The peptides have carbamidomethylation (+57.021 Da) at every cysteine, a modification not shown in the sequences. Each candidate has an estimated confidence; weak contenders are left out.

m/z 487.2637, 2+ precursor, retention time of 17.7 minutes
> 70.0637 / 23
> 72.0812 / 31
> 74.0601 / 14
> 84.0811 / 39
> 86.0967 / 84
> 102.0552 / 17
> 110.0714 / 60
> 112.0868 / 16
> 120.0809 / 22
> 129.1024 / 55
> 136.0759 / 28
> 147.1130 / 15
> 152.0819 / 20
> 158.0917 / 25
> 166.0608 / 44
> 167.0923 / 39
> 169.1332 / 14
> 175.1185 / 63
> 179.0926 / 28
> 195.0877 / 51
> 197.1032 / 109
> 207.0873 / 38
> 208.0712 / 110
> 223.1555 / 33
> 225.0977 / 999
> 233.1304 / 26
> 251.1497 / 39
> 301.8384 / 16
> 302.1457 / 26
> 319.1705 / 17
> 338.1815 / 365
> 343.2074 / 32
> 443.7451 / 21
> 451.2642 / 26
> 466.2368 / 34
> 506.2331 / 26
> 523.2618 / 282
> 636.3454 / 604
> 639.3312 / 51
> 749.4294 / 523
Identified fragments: 175.12 = y_1; 319.17 = y_3; 466.24 = y_4; 523.26 = y_5; 636.35 = y_6; 749.43 = y_7; 443.75 = y_8++; 225.10 = b_2; 338.18 = b_3; 451.26 = b_4; 158.09 = y_1-NH3; 302.15 = y_3-NH3; 506.23 = y_5-NH3; 207.09 = b_2-H2O; 197.10 = a_2; 223.16 = int(HI-CO); 251.15 = int(HI); 86.10 = Imm-L/I; 110.07 = Imm-H; 112.09 = Imm-R-NH3; 120.08 = Imm-F
Candidate: SHIIGFSGR 0.99
Elemental formula: C43H68N14O12; Error: -1.3 ppm; Explained intensity: 84%; Bonds covered: 7 of 8; Protein: Amidase domain-containing protein (SMACR_06652, A0A8S8ZT50); Order not fixed by the main ion series: S7-G8

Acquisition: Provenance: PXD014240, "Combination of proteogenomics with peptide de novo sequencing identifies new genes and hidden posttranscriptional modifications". The sample was sourced from Sordaria macrospora. Recorded for this sample: strain: R19027 (wild type); genotype: wild type; genome: PRJNA391581; material: mycelium; time: 7 days; medium: BMM liquid medium; method: trypsin digestion, pH 8. For digestion, trypsin was used.